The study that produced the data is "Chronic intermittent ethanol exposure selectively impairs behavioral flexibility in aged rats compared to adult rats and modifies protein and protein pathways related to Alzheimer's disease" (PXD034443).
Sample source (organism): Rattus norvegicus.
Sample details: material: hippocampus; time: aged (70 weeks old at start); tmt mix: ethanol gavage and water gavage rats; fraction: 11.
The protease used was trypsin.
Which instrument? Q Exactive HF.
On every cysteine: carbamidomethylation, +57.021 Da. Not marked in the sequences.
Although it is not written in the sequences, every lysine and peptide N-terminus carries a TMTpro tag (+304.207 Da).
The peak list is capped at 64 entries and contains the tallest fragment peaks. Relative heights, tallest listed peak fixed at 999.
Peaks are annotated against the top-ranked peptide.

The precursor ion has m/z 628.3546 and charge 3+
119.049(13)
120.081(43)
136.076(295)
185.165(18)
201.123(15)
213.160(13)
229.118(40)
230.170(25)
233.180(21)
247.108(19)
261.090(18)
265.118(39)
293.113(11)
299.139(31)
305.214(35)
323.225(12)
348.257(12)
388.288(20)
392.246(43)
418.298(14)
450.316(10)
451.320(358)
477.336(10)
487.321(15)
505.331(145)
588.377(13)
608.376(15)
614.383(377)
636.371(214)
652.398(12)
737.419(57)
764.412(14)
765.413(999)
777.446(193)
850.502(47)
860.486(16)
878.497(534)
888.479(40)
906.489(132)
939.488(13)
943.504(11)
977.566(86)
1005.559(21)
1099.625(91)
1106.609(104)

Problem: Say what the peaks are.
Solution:
451.320	y1
614.383	y2
777.446	y3
906.489	y4
1005.559	y5
392.246	b1
505.331	b2
636.371	b3
765.413	b4
878.497	b5
977.566	b6
1106.609	b7
888.479	y4-H2O
487.321	b2-H2O
860.486	b5-H2O
477.336	a2
608.376	a3
737.419	a4
850.502	a5
185.165	internal LV-CO
201.123	internal VE-CO
213.160	internal LV
229.118	internal VE
261.090	internal ME
265.118	internal EY-CO
293.113	internal EY
136.076	imm Y
305.214	intact tag

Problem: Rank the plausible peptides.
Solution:
1) SLMELVEYYK: near certain, 99%

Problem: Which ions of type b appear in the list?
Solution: b1, b2, b3, b4, b5, b6 and b7.

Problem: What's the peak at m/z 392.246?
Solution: The ion b1 gives the peak at m/z 392.246; it corresponds to the first residue (S), charge 1+.